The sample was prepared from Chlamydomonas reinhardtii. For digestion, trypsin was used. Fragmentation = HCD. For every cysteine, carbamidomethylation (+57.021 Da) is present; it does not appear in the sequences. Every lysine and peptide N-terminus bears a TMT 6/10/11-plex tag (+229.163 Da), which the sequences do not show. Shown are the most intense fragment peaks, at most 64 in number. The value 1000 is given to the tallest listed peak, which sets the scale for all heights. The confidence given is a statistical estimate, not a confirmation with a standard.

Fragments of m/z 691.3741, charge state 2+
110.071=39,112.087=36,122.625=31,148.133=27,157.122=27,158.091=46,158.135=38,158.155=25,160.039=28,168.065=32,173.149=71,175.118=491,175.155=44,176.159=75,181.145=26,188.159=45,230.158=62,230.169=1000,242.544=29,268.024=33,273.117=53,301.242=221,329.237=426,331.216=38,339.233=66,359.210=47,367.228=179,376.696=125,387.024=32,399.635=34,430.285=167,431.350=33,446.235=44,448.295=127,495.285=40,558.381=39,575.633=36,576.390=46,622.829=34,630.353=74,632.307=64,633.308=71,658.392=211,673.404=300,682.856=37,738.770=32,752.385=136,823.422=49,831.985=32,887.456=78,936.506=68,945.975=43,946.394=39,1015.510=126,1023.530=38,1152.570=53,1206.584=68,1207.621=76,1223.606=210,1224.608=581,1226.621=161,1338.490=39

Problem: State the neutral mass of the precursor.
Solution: Result 1380.734 Da; calc: (m/z − 1.00728) × 2.

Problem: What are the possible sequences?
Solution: HQQEALGVDR 99%

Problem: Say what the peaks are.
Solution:
110.071 → Imm-H
112.087 → Imm-R-NH3
158.091 → y1-NH3
175.118 → y1
230.169 → tag ion
273.117 → y2-NH3
339.233 → a1
367.228 → b1
446.235 → y4
495.285 → b2
630.353 → y6
682.856 → precursor-NH3(2+)
752.385 → b4
823.422 → b5
887.456 → y8
936.506 → b6
1015.510 → y9
1207.621 → b9